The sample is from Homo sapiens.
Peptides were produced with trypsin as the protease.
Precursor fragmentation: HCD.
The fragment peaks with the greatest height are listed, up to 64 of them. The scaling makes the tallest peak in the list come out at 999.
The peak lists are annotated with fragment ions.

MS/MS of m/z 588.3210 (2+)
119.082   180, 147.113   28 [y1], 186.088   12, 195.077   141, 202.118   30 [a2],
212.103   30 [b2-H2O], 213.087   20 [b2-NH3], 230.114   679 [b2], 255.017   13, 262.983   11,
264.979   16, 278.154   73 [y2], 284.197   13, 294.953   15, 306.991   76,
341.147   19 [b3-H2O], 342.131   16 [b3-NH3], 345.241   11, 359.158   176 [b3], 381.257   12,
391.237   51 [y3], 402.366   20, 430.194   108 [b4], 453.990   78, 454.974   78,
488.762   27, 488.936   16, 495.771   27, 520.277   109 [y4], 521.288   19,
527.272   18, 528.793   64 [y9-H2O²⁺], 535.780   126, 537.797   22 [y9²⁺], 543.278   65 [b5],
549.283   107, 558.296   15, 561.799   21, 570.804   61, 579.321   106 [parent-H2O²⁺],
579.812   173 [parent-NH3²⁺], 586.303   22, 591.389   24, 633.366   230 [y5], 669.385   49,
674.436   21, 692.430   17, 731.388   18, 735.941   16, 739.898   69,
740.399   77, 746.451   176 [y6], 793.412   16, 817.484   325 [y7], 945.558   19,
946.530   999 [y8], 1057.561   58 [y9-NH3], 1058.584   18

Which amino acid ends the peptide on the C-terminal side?
Lysine, K.

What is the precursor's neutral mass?
Take the m/z, subtract 1.00728, multiply what remains by 2, and you get 1174.627 Da.

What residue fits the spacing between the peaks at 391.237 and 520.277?
Subtraction gives 129.040, which matches the residue mass of glutamine (Q) with deamidation (129.043).

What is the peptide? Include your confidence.
TQEAIIQ(deam)IMK (prob. 0.99)

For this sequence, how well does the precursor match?
A theoretical m/z of 588.3207 puts the error at +0.6 ppm.

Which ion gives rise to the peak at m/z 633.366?
At m/z 633.366 the ion is y5, which denotes the last 5 residues (IQIMK), charge 1+.

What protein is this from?
Cullin-5 (CUL5, Q93034), residues 715 to 724.